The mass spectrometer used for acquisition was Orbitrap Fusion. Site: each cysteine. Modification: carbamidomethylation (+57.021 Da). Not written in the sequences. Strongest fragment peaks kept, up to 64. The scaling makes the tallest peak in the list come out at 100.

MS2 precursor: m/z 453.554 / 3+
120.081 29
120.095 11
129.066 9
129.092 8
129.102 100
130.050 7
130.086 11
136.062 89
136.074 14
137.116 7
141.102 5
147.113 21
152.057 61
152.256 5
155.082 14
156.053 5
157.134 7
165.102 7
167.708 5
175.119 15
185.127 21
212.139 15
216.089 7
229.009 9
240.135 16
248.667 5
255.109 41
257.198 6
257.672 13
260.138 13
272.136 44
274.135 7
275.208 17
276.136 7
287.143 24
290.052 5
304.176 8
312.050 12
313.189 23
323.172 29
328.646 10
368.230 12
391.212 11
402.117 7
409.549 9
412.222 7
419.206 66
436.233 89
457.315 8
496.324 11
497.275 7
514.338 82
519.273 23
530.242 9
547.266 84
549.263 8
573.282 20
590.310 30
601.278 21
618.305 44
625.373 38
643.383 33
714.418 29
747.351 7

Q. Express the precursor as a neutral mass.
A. Evaluating 3 × (m/z − 1.00728) gives 1357.640 Da.

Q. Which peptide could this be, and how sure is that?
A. DRFQAEGS[Phospho]LKK
Confidence in the match: firm

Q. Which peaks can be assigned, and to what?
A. 129.10: y1-H2O, 547.27: b4, 514.34: y5-H3PO4, 419.21: b3, 272.14: b2, 618.31: b5, 255.11: b2-NH3, 643.38: y6-H3PO4, 590.31: a5, 714.42: y7-H3PO4, 120.08: immonium F, 519.27: a4, 601.28: b5-NH3, 147.11: y1, 275.21: y2, 257.67: y5-H3PO4^2, 130.09: y1-NH3, 391.21: a3, 530.24: b4-NH3, 304.18: internal RF, 457.32: y4-H3PO4, 747.35: b6, 274.14: b4^2, 276.14: internal FQ, 257.20: y2-H2O

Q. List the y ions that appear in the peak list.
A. y1 and y2.

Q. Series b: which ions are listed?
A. b2, b3, b4, b5 and b6.

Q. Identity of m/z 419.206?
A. Ion b3 is the peak at m/z 419.206: the first 3 residues (DRF), charge 1+.